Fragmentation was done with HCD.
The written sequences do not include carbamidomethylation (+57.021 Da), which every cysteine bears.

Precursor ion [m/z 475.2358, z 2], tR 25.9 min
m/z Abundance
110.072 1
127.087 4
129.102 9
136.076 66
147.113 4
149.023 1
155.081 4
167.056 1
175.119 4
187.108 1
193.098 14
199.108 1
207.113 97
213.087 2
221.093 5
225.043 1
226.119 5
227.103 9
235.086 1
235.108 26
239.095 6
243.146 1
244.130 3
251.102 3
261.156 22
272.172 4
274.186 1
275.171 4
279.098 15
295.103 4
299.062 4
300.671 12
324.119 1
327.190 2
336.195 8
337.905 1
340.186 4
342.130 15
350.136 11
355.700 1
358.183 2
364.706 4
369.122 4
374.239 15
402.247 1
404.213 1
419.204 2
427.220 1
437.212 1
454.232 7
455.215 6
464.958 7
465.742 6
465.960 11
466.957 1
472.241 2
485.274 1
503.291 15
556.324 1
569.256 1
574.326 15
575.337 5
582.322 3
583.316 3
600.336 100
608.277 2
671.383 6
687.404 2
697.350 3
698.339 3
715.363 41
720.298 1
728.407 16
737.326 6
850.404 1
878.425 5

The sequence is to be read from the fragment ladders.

Charge 2+ and m/z 475.2358 put the neutral mass of the precursor at 948.457 Da.

The y ions, taken from the C-terminus, build up from water plus a proton (19.018):
y1 147.113: +128.095 = K
y2 261.156: +114.043 = N
y3 374.239: +113.083 = L/I
y5 600.336: +226.097 = a mass that would fit E + P
y6 715.363: +115.027 = D
y7 878.425: +163.062 = Y
Delta mass, final y ion to intact peptide (MH+): 71.04 = A

b ladder from the N-terminus, baseline proton = 1.007:
b2 235.108: +234.101 = a mass that would fit A + Y, or F + S, or H + P
b3 350.136: +115.028 = D

So far the sequence reads AYD[226.097]LNK, with masses in place of the unread parts. Any L could be I.

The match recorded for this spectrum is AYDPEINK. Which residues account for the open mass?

226.097: PE, 226.095 by calculation
Its calculated mass is 948.455 Da, and the precursor gives 948.457.

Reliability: confident, 99%
Labelled peaks: y1-H2O (129.102); Y immonium (136.076); y1 (147.113); internal-PE-CO (199.108); a2 (207.113); internal-DP (213.087); internal-PE (227.103); b2 (235.108); y2-H2O (243.146); y2-NH3 (244.130); internal-YD-CO (251.102); y2 (261.156); internal-YD (279.098); y5(2+) (300.671); internal-DPE-H2O (324.119); internal-PEI (340.186); internal-DPE (342.130); b3 (350.136); y6(2+) (358.183); y3 (374.239); internal-PEIN (454.232); internal-DPEI (455.215); y4-H2O (485.274); y5-H2O (582.322); y5 (600.336); y6-H2O (697.350); y6-NH3 (698.339); y6 (715.363); y7 (878.425)